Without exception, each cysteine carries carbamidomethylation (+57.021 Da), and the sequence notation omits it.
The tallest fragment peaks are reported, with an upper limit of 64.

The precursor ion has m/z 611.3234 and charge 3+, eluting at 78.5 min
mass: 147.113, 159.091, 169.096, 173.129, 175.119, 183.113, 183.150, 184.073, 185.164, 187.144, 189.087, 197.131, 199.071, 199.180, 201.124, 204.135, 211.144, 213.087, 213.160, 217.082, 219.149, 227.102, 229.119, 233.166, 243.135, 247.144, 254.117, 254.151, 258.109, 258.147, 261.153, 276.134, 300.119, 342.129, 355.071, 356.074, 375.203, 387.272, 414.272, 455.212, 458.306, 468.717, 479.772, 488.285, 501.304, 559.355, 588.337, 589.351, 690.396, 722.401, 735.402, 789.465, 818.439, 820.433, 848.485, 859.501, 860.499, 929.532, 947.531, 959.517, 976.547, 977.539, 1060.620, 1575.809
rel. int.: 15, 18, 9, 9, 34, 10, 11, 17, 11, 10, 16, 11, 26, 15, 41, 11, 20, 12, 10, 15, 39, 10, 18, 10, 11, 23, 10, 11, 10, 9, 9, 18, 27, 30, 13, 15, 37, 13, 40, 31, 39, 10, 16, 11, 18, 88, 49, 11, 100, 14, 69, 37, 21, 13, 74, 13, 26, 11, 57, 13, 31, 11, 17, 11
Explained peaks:
y1 +R: 175.119
y3 +VL: 387.272
y4 +A: 458.306
y5 +T: 559.355
y6 +M: 690.396
y7 +V: 789.465
y8 +A: 860.499
y9 +S: 947.531
y10 +L: 1060.620
b2 +DT: 217.082
y9-18: 929.532
b2-18: 199.071
b3-18: 300.119
a2: 189.087
internal SAV: 258.147
internal PDE: 342.129
internal PDEL: 455.212
Ranking:
1. DTTPDELLSAVMTAVLR (confidence 99%)
Matched intensity: 39%
Cleavages seen: 10 of 16
Species: Zalophus californianus
Observed mass: 1830.948 Da
Order not fixed by the main ion series: D1-T2, T3-L7, V15-L16
Likely also present: VFQLFSSPLGK/2 at m/z 611.85, with y1 147.113, y2 204.135, b2 247.144, b3 375.203, y4 414.272, b4 488.285, y5 501.304, y6 588.337, y7 735.402, y8 848.485, y9 976.547

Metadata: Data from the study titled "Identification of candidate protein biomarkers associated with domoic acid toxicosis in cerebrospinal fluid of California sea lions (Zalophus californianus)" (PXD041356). Taxonomy: Zalophus californianus. Experimental condition: material: cerebrospinal fluid; setting: stranded animals in rehabilitation, collected post-mortem. Protease for the digest: trypsin. The spectra were recorded on Orbitrap Fusion Lumos.